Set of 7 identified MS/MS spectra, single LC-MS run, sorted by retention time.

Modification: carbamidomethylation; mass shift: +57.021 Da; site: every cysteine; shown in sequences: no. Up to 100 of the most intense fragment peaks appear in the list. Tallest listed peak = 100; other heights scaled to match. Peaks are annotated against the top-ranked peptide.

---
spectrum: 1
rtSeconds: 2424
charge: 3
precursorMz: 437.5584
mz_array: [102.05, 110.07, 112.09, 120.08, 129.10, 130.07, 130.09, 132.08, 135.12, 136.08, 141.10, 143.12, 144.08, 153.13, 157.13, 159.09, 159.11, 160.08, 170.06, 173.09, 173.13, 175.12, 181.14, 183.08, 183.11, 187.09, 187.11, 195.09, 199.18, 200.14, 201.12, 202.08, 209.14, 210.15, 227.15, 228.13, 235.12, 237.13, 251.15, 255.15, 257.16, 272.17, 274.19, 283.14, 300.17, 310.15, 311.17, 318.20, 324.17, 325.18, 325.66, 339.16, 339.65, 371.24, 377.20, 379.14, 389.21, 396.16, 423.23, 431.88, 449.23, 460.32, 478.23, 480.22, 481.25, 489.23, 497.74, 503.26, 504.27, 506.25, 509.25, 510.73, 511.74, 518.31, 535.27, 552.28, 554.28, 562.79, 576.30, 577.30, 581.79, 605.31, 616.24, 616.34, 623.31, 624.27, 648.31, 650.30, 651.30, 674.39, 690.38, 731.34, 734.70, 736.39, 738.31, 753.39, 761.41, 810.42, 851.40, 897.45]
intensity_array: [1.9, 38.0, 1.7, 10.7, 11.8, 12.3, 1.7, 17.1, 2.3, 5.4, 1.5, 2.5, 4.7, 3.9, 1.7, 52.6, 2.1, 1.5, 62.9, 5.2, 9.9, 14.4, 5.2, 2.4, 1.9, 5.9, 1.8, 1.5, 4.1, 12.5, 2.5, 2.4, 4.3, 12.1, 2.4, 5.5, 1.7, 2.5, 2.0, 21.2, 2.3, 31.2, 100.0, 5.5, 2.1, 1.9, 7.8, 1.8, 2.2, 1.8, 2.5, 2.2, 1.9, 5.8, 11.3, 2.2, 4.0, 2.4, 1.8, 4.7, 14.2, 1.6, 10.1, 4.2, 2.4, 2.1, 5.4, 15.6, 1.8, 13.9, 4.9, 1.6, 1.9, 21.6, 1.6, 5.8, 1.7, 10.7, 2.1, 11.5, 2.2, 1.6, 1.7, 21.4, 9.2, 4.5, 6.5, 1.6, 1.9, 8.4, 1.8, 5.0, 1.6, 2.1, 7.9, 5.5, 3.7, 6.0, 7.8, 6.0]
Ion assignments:
y1	175.12
y2	274.19
y3	389.21
y4	503.26
y5	616.34
y6	753.39
y6++	377.20
y7	810.42
y8	897.45
y8++	449.23
y9++	506.25
y10++	562.79
b2	300.17
y2-NH3	257.16
y9-NH3++	497.74
y10-NH3++	554.28
b6-H2O++	339.16
b6-NH3++	339.65
b9-NH3++	510.73
a2	272.17
precursor-NH3+++	431.88
int(GH)	195.09
int(NS)	202.08
int(LN)	228.13
int(HI)	251.15
int(NSGH)	396.16
int(HIND)	480.22
immonium H	110.07
immonium R-NH3	112.09
immonium W	159.09
Candidate: WLNSGHINDVR
Confidence: secure
Elemental formula: C57H87N19O17
Order not fixed by the main ion series: none

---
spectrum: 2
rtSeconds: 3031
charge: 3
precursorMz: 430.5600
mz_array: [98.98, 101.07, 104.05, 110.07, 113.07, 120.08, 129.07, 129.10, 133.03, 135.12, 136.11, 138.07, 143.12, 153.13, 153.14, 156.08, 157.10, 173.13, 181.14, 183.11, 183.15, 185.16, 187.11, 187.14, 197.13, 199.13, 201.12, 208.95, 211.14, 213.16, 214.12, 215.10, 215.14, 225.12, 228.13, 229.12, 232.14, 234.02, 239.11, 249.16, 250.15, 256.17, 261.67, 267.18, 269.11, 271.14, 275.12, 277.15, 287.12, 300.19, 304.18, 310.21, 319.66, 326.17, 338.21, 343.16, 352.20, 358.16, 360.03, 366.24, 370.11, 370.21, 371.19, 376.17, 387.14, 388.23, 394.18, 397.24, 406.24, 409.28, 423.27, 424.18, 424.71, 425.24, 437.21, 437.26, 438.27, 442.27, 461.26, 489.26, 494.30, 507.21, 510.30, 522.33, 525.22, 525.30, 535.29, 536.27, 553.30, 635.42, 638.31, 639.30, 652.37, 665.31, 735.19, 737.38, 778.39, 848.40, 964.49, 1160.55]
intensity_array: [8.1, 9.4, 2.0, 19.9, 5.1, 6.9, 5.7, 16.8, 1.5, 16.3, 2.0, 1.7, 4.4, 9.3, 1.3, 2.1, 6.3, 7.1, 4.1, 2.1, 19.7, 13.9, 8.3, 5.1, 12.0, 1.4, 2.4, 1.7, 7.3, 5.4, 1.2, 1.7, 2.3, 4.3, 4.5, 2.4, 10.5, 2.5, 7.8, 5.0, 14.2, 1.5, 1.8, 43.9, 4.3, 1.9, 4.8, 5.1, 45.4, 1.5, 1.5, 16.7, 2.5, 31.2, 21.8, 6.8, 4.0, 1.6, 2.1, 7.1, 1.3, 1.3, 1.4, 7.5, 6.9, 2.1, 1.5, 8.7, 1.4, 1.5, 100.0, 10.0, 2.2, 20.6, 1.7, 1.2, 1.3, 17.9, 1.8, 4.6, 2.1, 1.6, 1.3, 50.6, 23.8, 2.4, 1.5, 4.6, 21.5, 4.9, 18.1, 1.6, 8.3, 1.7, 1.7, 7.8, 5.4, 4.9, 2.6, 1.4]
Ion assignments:
y2	287.12
y3	424.18
y4	525.22
y5	638.31
y5++	319.66
y6	737.38
b2	211.14
b3	326.17
b4	425.24
b5	553.30
b6	652.37
y2-H2O	269.11
y7-NH3++	424.71
b5-H2O	535.29
b5-NH3	536.27
a2	183.15
a4	397.24
a5	525.30
int(DVQ)	343.16
int(ITH)	352.20
int(THH-H2O)	358.16
int(THH)	376.17
int(QVIT)	442.27
int(ITHH)	489.26
immonium Q	101.07
immonium M	104.05
immonium H	110.07
Candidate: PIDVQVITHHM
Confidence: secure
Elemental formula: C57H92N16O16S
Order not fixed by the main ion series: P1-I2, H10-M11

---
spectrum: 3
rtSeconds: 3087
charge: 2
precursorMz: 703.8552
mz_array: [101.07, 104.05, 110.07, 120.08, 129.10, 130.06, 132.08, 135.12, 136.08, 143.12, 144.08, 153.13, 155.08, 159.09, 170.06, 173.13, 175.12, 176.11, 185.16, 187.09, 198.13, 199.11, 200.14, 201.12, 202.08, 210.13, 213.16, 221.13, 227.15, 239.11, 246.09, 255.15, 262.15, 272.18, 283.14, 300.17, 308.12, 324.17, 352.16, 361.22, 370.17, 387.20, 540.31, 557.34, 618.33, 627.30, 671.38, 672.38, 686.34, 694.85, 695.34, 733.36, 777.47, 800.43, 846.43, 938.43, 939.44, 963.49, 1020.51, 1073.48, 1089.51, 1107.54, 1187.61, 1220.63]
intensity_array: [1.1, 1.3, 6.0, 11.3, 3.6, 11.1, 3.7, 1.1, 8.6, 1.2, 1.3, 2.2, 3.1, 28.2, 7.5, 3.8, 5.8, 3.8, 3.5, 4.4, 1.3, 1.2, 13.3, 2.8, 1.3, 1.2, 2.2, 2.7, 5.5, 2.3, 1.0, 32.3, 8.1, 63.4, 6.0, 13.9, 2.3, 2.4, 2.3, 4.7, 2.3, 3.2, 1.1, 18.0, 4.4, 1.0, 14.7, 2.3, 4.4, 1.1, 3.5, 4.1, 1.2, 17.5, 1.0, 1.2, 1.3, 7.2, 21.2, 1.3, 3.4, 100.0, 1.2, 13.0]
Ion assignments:
y1	175.12
y2	262.15
y3	361.22
y5	557.34
y6	671.38
y7	800.43
y8	963.49
y9	1020.51
y10	1107.54
y11	1220.63
b2	300.17
b3	387.20
y5-NH3	540.31
a2	272.18
precursor-H2O++	694.85
precursor-NH3++	695.34
int(LS-CO)	173.13
int(LS)	201.12
int(SGY)	308.12
immonium Y	136.08
immonium W	159.09
Candidate: WLSGYENPVVSR
Confidence: secure
Elemental formula: C64H95N17O19
Order not fixed by the main ion series: P8-V9

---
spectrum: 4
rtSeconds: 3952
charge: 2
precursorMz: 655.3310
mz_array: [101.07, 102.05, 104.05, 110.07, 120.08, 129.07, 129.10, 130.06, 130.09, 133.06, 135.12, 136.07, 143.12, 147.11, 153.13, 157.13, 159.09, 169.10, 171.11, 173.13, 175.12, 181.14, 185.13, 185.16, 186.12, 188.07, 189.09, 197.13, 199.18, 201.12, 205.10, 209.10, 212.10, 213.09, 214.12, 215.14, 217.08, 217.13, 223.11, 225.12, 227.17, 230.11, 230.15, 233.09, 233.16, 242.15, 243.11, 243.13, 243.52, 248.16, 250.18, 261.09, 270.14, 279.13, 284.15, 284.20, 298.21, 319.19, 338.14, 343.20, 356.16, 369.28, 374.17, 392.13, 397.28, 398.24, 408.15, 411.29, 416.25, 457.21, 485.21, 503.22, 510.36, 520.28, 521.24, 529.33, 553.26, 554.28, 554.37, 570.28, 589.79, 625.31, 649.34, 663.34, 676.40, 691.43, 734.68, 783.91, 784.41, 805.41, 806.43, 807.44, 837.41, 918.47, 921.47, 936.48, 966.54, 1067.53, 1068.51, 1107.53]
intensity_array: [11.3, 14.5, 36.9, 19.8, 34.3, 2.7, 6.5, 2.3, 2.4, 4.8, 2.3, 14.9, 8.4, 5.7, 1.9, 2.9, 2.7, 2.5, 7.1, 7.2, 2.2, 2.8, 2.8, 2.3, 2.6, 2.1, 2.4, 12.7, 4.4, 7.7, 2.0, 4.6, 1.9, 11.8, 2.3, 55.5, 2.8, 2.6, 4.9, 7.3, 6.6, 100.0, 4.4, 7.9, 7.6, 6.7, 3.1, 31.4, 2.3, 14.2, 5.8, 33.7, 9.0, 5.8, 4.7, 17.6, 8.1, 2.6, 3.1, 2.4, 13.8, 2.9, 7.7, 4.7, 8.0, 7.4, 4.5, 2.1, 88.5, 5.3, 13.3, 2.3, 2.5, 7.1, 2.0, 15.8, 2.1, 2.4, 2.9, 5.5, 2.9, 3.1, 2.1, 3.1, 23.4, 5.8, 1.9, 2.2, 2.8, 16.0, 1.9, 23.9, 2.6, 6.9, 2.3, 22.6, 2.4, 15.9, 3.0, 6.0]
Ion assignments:
y1	147.11
y2	248.16
y3	319.19
y4	416.25
y5	529.33
y6	676.40
y7	807.44
y8	936.48
y9	1067.53
b2	243.13
b3	374.17
b4	503.22
y1-H2O	129.10
y1-NH3	130.09
y2-H2O	230.15
y4-H2O	398.24
y8-H2O	918.47
b2-H2O	225.12
b3-H2O	356.16
b4-H2O	485.21
a1	102.05
a2	215.14
int(PA)	169.10
int(ME-CO)	233.09
int(ME)	261.09
int(PAT)	270.14
int(MEM)	392.13
int(EMF)	408.15
int(EMFL)	521.24
immonium M	104.05
immonium F	120.08
Candidate: ELMEMFLPATK
Confidence: secure
Elemental formula: C59H96N12O17S2
Order not fixed by the main ion series: E1-L2

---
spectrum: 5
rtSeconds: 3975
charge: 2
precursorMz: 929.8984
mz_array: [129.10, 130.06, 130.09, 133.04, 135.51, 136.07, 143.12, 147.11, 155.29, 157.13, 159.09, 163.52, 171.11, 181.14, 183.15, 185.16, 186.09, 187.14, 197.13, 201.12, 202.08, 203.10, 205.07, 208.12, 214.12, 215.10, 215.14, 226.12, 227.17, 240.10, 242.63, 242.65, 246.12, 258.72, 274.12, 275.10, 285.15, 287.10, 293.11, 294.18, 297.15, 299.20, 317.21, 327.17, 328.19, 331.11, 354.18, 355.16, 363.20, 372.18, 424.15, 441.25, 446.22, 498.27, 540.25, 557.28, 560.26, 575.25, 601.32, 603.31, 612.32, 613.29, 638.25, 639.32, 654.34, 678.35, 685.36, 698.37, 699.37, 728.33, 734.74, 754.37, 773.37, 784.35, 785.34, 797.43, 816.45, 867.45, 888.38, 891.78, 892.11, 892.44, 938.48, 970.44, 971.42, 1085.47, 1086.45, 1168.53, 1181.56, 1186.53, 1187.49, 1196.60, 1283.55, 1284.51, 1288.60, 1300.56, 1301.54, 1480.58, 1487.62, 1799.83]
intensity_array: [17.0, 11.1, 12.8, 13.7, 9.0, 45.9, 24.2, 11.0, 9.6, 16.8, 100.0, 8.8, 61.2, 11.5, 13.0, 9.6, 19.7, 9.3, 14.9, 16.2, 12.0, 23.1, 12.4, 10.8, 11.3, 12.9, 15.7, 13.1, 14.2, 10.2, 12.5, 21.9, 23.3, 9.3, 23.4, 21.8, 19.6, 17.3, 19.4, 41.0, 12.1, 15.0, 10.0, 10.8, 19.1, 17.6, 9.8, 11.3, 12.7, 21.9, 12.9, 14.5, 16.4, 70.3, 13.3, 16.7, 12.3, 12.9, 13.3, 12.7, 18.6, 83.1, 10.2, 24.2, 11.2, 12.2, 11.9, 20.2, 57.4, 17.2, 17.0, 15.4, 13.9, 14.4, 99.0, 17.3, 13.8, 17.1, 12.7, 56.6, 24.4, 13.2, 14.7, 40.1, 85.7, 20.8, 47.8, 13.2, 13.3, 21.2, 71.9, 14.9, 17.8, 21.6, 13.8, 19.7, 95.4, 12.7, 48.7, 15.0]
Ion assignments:
y1	147.11
y2	294.18
y3	441.25
y4	498.27
y5	613.29
y6	728.33
y7	785.34
y8	971.42
y9	1086.45
y10	1187.49
y11	1301.54
y12	1487.62
b2	171.11
b3	285.15
b4	372.18
b8	888.38
y1-H2O	129.10
y1-NH3	130.09
y11-NH3	1284.51
b4-H2O	354.18
b4-NH3	355.16
b5-H2O	540.25
a2	143.12
int(AN)	186.09
int(NS)	202.08
int(SW-CO)	246.12
int(SW)	274.12
immonium W	159.09
Candidate: VANSWNTDWGDN[+0.9840]GFFK
Confidence: probable
Elemental formula: C85H111N21O27
Order not fixed by the main ion series: V1-A2

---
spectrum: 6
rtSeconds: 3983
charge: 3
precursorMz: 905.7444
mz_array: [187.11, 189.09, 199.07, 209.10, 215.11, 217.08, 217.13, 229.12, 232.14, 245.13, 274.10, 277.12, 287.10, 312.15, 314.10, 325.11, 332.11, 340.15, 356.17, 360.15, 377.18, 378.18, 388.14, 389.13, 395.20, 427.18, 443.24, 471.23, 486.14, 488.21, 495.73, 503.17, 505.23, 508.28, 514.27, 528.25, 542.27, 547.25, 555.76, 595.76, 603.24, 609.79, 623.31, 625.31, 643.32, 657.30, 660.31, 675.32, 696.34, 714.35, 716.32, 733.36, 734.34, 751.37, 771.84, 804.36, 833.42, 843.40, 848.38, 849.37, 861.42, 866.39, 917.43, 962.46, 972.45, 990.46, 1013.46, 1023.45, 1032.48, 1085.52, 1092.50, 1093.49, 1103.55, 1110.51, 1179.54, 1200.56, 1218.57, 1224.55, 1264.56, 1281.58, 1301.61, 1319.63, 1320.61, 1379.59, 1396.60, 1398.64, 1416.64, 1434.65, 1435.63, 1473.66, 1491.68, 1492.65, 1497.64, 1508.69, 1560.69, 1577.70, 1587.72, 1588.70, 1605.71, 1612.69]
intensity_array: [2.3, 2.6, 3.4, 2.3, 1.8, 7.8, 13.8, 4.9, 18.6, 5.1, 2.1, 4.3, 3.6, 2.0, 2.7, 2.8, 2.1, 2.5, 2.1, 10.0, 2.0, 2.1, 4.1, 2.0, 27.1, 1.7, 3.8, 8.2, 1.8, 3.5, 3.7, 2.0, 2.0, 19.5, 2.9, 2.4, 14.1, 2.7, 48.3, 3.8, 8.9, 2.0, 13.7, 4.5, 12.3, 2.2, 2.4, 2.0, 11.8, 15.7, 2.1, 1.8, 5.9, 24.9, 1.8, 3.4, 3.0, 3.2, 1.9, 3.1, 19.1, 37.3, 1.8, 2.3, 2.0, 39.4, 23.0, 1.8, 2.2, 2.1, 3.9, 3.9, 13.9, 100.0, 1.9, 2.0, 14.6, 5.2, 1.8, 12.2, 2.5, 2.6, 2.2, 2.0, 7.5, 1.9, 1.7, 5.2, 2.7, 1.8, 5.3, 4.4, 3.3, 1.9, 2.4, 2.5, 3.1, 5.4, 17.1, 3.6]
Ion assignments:
y2	232.14
y3	395.20
y4	508.28
y5	623.31
y6	751.37
y7	866.39
y8	1013.46
y9	1110.51
y9++	555.76
y10	1224.55
y11	1281.58
y12	1396.60
y13	1497.64
y14	1612.69
b2	187.11
b4	471.23
b5	542.27
b6	643.32
b7	714.35
b8	861.42
b9	990.46
b9++	495.73
b10	1103.55
b11	1218.57
b11++	609.79
b12	1319.63
b12++	660.31
b13	1434.65
b15	1605.71
y2-NH3	215.11
y3-NH3	378.18
y6-H2O	733.36
y6-NH3	734.34
y7-H2O	848.38
y7-NH3	849.37
y9-H2O	1092.50
y9-NH3	1093.49
y9-NH3++	547.25
y11-NH3	1264.56
y12-NH3	1379.59
b6-H2O	625.31
b7-H2O	696.34
b9-H2O	972.45
b11-H2O	1200.56
b12-H2O	1301.61
b13-H2O	1416.64
b14-H2O	1473.66
b15-NH3	1588.70
a4	443.24
a5	514.27
a8	833.42
a9	962.46
int(DT-CO)	189.09
int(DT-H2O)	199.07
int(HA)	209.10
int(DT)	217.08
int(PF-CO)	217.13
int(LD)	229.12
int(PF)	245.13
int(TDG)	274.10
int(FE)	277.12
int(DGN)	287.10
int(DTD-H2O)	314.10
int(DTD)	332.11
int(FHA)	356.17
int(PFD)	360.15
int(TDGN)	388.14
int(DTDG)	389.13
int(PFDQ)	488.21
int(FELD)	505.23
int(PFDQD)	603.24
int(PFDQDI)	716.32
Candidate: SVFHATAFELDTDGNPFDQDIYGR
Confidence: secure
Elemental formula: C121H171N31O41
Order not fixed by the main ion series: S1-V2, F3-H4, G23-R24

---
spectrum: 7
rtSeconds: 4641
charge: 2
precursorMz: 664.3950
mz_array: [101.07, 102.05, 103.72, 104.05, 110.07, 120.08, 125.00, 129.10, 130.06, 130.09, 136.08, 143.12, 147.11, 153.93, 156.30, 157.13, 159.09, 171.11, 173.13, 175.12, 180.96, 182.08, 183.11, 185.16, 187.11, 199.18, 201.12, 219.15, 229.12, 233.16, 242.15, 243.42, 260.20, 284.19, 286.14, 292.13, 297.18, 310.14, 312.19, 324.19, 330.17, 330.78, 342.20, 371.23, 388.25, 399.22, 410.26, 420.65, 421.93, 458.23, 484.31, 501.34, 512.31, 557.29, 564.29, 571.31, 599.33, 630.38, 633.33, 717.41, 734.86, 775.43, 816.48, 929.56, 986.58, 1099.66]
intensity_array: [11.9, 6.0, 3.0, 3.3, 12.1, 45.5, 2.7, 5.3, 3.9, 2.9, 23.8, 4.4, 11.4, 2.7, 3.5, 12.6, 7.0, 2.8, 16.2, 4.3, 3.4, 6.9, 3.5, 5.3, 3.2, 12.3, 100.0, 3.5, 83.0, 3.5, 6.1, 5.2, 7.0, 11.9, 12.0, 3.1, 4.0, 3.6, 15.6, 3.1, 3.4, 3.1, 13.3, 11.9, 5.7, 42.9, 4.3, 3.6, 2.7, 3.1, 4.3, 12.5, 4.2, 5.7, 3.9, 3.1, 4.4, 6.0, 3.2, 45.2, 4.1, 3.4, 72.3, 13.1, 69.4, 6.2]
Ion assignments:
y1	147.11
y2	260.20
y3	388.25
y4	501.34
y5	630.38
y6	717.41
y7	816.48
y8	929.56
y9	986.58
y10	1099.66
b2	229.12
b3	342.20
b4	399.22
b5	512.31
y1-H2O	129.10
y1-NH3	130.09
y3-NH3	371.23
y4-NH3	484.31
b3-H2O	324.19
a2	201.12
int(LG-CO)	143.12
int(LG)	171.11
int(VS)	187.11
int(LQ)	242.15
int(LLG)	284.19
int(SEL)	330.17
int(SELQ)	458.23
immonium Q	101.07
immonium E	102.05
Candidate: DLLGIVSELQLK
Confidence: secure
Elemental formula: C60H106N14O19
Order not fixed by the main ion series: D1-L2

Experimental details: The sample is from Homo sapiens. Steady-state SILAC comparison of autophagy-deficient (Atg5 knockout) and wild-type primary human fibroblasts. Heavy-labeled wild-type cells with vector were mixed 1:1 with unlabeled Atg5-/- cells from quiescent cultures, then fractionated and analyzed by LC-MS/MS. Lysis, acetone precipitation, two-step trypsin digestion, high-pH fractionation into 8 fractions, nano-LC (3 h gradient, C18) on an Orbitrap mass spectrometer, MaxQuant SILAC quantification. Experimental condition: run type: fraction series; material: primary fibroblasts, quiescent; genotype: mixed 1:1: Atg5 knockout and wild type with vector; method: SILAC 13C6 Arg/Lys heavy (wild type) vs light (Atg5-/-), high-pH fractionation, Q Exactive; silac mix: heavy wild type plus vector, light Atg5-/-; fraction: fraction 5. Fragmentation was done with HCD.